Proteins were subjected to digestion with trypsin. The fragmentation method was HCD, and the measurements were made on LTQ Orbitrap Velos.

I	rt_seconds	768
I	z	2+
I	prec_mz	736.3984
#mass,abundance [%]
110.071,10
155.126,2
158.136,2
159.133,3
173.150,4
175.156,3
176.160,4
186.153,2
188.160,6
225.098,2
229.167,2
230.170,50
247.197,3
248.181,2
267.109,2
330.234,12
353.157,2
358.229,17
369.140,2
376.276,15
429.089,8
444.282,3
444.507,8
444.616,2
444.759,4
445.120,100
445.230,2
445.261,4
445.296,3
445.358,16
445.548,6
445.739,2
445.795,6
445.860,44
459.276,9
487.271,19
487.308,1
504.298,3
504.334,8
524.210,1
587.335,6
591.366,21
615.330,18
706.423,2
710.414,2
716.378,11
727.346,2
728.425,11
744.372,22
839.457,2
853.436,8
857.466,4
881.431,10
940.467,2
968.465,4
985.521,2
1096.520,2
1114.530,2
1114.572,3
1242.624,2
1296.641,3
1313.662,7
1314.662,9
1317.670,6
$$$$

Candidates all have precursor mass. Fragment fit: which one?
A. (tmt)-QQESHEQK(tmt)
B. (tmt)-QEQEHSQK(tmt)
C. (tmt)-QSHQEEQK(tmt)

Option B, (tmt)-QEQEHSQK(tmt). How many b and y ions does each candidate match? 8 for A, 14 for B and 8 for C.

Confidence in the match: 99%
Ion assignments:
| m/z | ion |
|---|---|
| 110.071 | imm. H |
| 230.170 | tag ion |
| 330.234 | a1 |
| 353.157 | int. HSQ |
| 358.229 | b1 |
| 376.276 | y1 |
| 459.276 | a2 |
| 487.271 | b2 |
| 487.308 | y2-NH3 |
| 504.334 | y2 |
| 524.210 | int. EQEH |
| 587.335 | a3 |
| 591.366 | y3 |
| 615.330 | b3 |
| 710.414 | y4-H2O |
| 716.378 | a4 |
| 727.346 | b4-NH3 |
| 728.425 | y4 |
| 744.372 | b4 |
| 839.457 | y5-H2O |
| 853.436 | a5 |
| 857.466 | y5 |
| 881.431 | b5 |
| 940.467 | a6 |
| 968.465 | b6 |
| 985.521 | y6 |
| 1096.520 | b7 |
| 1114.572 | y7 |